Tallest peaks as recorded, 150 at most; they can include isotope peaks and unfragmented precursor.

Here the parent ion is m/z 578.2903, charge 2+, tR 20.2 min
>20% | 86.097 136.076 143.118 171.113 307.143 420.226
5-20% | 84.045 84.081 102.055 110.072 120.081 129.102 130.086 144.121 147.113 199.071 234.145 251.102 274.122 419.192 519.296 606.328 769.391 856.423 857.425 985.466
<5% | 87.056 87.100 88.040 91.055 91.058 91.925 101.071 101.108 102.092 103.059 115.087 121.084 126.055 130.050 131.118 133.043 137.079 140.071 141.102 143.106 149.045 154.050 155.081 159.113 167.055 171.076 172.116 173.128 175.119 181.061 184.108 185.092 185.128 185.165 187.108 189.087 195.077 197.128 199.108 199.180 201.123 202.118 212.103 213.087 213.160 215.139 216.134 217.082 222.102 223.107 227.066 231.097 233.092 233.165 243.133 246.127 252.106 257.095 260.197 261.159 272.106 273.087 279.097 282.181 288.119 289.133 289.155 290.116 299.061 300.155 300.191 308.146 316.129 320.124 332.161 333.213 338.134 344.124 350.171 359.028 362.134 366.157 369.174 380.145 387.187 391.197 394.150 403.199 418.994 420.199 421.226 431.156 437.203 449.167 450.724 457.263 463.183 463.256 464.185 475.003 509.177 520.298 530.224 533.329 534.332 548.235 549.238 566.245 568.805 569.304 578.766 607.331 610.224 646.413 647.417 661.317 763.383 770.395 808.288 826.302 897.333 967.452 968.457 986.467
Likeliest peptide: GLESYSVIC[Carbamidomethyl]K [99%]
Mods: carbamidomethylation on C9
Intensity explained: 77%
Bond coverage: 8 of 9
Order not fixed by the main ion series: G1-L2
Marked peaks:
| m/z | ion |
|---|---|
| 147.113 | y1 |
| 307.143 | y2 |
| 420.226 | y3 |
| 519.296 | y4 |
| 606.328 | y5 |
| 769.391 | y6 |
| 856.423 | y7 |
| 985.466 | y8 |
| 171.113 | b2 |
| 300.155 | b3 |
| 387.187 | b4 |
| 129.102 | y1-18 |
| 130.086 | y1-17 |
| 289.133 | y2-18 |
| 290.116 | y2-17 |
| 403.199 | y3-17 |
| 967.452 | y8-18 |
| 369.174 | b4-18 |
| 143.118 | a2 |
| 159.113 | internal SV-28 |
| 185.165 | internal VI-28 |
| 187.108 | internal SV |
| 189.087 | internal ES-28 |
| 199.071 | internal ES-18 |
| 213.160 | internal VI |
| 215.139 | internal LE-28 |
| 217.082 | internal ES |
| 223.107 | internal SY-28 |
| 233.092 | internal SY-18 |
| 243.133 | internal LE |
| 246.127 | internal IC[Carbamidomethyl]-28 |
| 251.102 | internal SY |
| 274.122 | internal IC[Carbamidomethyl] |
| 282.181 | internal SVI-18 |
| 300.191 | internal SVI |
| 320.124 | internal SYS-18 |
| 332.161 | internal YSV-18 |
| 338.134 | internal SYS |
| 350.171 | internal YSV |
| 362.134 | internal ESY-18 |
| 380.145 | internal ESY |
| 437.203 | internal SYSV |
| 463.256 | internal YSVI |
| 84.045 | imm. E-18 |
| 84.081 | imm. K-17 |
| 86.097 | imm. L/I |
| 101.108 | imm. K |
| 102.055 | imm. E |
| 133.043 | imm. C(cam) |
| 136.076 | imm. Y |
| 87.100 | imm. L/I 13C |
| 103.059 | imm. E 13C |
| 137.079 | imm. Y 13C |
| 144.121 | a2 13C |
| 172.116 | b2 13C |
| 252.106 | internal SY 13C |
| 308.146 | y2 13C |
| 421.226 | y3 13C |
| 520.298 | y4 13C |
| 607.331 | y5 13C |
| 770.395 | y6 13C |
| 857.425 | y7 13C |
| 968.457 | y8-18 13C |
| 986.467 | y8 13C |

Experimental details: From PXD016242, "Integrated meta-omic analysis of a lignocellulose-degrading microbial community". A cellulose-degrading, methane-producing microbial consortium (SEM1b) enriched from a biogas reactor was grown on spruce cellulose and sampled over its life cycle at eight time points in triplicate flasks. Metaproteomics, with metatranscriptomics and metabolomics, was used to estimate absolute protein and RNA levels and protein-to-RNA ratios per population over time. Experimental condition: organism: SEM1b microbial consortium (Ruminiclostridium thermocellum, Coprothermobacter proteolyticus, Methanothermobacter thermautotrophicus and others); material: cells from culture; medium: spruce cellulose medium; time: 13 h. The peptides come from proteins digested with trypsin. Measured on Q Exactive (HCD).